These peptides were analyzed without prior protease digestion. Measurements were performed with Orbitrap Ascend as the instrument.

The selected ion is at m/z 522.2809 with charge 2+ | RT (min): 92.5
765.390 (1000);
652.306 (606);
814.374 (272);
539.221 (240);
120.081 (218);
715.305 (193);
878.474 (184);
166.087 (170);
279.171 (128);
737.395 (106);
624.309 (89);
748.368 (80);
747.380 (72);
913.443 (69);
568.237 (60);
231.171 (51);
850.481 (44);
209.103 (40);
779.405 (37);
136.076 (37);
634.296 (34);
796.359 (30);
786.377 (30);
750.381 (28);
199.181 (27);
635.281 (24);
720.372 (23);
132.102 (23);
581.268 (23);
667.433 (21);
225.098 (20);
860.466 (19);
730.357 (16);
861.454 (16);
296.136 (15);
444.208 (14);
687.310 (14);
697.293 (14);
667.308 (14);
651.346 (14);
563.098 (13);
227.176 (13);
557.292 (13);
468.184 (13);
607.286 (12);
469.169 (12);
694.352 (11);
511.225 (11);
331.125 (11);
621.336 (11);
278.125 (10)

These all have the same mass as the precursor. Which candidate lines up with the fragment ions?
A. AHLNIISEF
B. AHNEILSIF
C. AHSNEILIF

Answer: C
Matched b and y ions per candidate: 3 for A, 5 for B and 8 for C.

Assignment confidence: 0.99
Marked peaks: imm F at 120.081, y1 at 166.087, int(IL-CO) at 199.181, b2 at 209.103, int(IL) at 227.176, b3-H2O at 278.125, y2 at 279.171, b3 at 296.136, int(SNE) at 331.125, int(SNEI) at 444.208, int(HSNE) at 468.184, a5 at 511.225, b5 at 539.221, a6 at 624.309, b6-H2O at 634.296, b6-NH3 at 635.281, b6 at 652.306, a7 at 737.395, b7-H2O at 747.380, b7-NH3 at 748.368, b7 at 765.390, a8 at 850.481, b8-H2O at 860.466, b8-NH3 at 861.454, b8 at 878.474
Likely co-fragmented peptide: SHDEVFVVL (2+, m/z 522.77): y1 at 132.102, b2 at 225.098, y2 at 231.171, b4 at 469.169, b5 at 568.237, b6 at 715.305, b7 at 814.374, b8 at 913.443